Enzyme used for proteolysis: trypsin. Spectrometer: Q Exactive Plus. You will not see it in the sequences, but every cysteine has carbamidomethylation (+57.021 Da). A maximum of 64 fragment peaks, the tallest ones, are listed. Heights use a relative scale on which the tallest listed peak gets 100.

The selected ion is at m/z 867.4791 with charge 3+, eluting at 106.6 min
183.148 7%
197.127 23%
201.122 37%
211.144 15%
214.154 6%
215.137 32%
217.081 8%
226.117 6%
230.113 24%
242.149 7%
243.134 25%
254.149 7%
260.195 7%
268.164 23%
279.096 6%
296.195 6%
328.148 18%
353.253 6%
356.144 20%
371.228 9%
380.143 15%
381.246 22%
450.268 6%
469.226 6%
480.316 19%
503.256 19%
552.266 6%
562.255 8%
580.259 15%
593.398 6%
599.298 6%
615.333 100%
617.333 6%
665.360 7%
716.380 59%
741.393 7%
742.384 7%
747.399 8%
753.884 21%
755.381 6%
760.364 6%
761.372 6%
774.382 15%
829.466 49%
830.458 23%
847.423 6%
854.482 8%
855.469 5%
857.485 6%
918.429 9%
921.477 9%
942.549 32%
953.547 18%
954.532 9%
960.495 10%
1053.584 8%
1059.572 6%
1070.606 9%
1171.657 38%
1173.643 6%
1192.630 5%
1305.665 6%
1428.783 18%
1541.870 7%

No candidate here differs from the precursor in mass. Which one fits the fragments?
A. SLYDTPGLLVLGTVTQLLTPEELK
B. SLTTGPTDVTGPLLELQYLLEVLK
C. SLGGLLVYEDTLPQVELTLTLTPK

Candidate A: SLYDTPGLLVLGTVTQLLTPEELK. Matching the b and y ions to the spectrum gives 14 for A, 2 for B and 1 for C.

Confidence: 0.90
Identified fragments:
mz,ion
260.195,y2 +LK
615.333,y5 +PEE
716.380,y6 +T
829.466,y7 +L
942.549,y8 +L
1070.606,y9 +Q
1171.657,y10 +T
1428.783,y13 +GTV
1541.870,y14 +L
201.122,b2 +SL
580.259,b5 +YDT
847.423,b8 +PGL
960.495,b9 +L
1059.572,b10 +V
371.228,y3-H2O
1053.584,y9-NH3
562.255,b5-H2O
552.266,a5
197.127,internal LT-H2O
214.154,internal QL-CO
215.137,internal LT
217.081,internal DT
230.113,internal TQ
242.149,internal QL
243.134,internal EL
268.164,internal PGL
279.096,internal YD
328.148,internal TPE
356.144,internal PEE
380.143,internal YDT
381.246,internal PGLL
469.226,internal PEEL
480.316,internal PGLLV
593.398,internal PGLLVL